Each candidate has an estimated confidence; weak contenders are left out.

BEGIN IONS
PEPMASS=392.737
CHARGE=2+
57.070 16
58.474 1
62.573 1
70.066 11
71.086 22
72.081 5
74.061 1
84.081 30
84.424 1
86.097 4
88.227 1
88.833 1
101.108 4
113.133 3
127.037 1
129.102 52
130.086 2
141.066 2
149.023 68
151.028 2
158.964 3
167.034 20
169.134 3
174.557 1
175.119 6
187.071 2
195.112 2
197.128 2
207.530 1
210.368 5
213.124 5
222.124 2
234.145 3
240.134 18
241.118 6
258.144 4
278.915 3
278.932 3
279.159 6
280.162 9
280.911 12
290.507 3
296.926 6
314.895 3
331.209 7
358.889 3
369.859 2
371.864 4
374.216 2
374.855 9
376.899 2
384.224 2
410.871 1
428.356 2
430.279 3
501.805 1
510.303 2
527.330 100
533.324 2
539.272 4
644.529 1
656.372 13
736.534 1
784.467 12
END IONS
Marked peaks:
- y1, 175.12
- y3, 331.21
- y4, 430.28
- y5, 527.33
- y6, 656.37
- b2, 258.14
- y5-17, 510.30
- b2-18, 240.13
- b2-17, 241.12
- a1, 101.11
- precursor-17^2, 384.22
- precursor, 784.47
- immonium P, 70.07
- immonium V, 72.08
- immonium K-17, 84.08
Best hit: KEPVGVR
Certainty: 99%
Other possibilities: none close
Modifications: none; Formula: C34H61N11O10; Calculated mass: 783.4603 Da; Explained intensity: 42%; Measured neutral mass: 783.459 Da; Order not shown by the fragments: G5-V6

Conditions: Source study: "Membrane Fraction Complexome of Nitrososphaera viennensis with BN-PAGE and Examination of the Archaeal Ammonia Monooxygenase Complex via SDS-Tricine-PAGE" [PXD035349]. The sample originates from Nitrososphaera viennensis EN76. Recorded for this sample: strain: EN76; material: membrane fraction; medium: freshwater medium with ammonium chloride and pyruvate; setting: continuous bioreactor culture; extract: n-dodecyl-beta-D-maltoside solubilised membrane proteins, gel bands. Digestion of the proteins employed trypsin. Which instrument? Q Exactive HF. Charge deconvolution was applied to those fragments whose charge was readable.